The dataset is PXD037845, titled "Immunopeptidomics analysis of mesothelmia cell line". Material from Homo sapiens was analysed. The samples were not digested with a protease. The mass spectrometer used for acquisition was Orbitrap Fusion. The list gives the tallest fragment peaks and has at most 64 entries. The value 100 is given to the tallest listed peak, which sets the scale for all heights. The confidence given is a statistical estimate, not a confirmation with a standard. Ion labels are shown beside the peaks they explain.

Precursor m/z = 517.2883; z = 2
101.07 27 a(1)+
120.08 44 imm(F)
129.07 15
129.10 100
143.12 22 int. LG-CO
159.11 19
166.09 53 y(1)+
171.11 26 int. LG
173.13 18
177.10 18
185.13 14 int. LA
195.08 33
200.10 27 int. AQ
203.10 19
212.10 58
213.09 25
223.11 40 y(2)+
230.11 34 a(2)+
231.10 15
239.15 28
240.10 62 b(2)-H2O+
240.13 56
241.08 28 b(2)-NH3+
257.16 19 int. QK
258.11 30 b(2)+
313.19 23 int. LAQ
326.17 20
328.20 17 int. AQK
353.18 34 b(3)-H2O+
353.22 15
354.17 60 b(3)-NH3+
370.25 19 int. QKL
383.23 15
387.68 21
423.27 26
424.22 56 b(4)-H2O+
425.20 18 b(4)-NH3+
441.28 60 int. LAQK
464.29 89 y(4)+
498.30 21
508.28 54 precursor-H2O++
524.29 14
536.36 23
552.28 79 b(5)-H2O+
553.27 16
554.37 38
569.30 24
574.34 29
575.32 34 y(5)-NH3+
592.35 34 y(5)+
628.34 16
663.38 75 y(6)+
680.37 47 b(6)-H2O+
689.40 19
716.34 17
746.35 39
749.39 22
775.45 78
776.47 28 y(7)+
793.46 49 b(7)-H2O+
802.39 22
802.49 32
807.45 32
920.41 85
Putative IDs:
  QELAQKLGF: very strong, 99%
Modified residues: none
Monoisotopic mass: 1032.5604 Da
Precursor error: +1.6 ppm
Matched intensity: 54%
Bonds covered: 6 of 8
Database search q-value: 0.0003
From protein: Zinc finger CCCH domain-containing protein 7A (ZC3H7A, Q8IWR0)
Residues the ladder does not order: Q1-E2, K6-L7